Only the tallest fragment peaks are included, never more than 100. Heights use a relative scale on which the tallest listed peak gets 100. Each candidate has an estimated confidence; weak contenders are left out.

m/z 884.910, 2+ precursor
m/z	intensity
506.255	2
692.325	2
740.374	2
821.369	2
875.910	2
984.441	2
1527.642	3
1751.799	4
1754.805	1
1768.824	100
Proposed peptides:
* KIDQNWYEGEHHGR, 0.90
Mods: none
Elemental formula: C77H109N25O24
Precursor neutral mass: 1767.805 Da
Residues whose order the peaks leave open: K1-I2, D3-W6, G9-E10, H11-R14
Fragment assignments: [(506.26, "y4"), (692.33, "y6"), (821.37, "y7"), (875.91, "parent-H2O^2"), (984.44, "y8"), (1527.64, "y12"), (1768.82, "parent")]

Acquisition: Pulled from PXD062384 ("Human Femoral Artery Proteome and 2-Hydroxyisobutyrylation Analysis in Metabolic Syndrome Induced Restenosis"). The material is from Homo sapiens. Proteolysis was carried out with trypsin. Instrument | timsTOF Pro. Fragments with a clear isotope pattern were recalculated as singly charged ions.